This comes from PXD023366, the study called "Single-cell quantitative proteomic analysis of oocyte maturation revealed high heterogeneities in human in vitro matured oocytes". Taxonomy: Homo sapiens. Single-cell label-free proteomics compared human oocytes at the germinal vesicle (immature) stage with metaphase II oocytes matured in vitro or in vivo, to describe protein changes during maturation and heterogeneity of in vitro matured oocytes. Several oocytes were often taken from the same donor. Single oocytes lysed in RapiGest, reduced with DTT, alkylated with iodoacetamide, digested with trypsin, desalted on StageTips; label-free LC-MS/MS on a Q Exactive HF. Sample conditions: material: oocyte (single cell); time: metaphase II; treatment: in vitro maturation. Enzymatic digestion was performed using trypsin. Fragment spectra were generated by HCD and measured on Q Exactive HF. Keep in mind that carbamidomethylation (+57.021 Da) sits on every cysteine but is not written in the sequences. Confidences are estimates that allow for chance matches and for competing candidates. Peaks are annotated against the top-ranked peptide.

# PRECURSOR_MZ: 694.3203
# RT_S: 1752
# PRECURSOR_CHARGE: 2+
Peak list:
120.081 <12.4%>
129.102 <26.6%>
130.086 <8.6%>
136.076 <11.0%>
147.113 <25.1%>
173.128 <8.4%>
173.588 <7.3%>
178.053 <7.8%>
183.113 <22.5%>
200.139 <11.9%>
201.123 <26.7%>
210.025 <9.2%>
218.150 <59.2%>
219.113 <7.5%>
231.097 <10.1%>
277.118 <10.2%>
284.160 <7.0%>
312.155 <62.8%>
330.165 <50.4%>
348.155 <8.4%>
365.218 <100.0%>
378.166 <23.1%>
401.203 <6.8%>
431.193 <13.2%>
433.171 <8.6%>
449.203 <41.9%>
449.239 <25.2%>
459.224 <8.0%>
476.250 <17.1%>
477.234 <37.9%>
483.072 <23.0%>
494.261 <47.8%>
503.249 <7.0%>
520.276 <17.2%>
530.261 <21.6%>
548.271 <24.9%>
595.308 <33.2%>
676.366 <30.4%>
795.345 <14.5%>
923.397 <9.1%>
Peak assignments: y6 (795.345); y7 (923.397); b2 (201.123); b2-H2O (183.113); b3-H2O (284.160); a2 (173.128); Y immonium (136.076)
What it could be: {"LSTYQSEWMSR": "likely"}
Observed mass: 1386.626 Da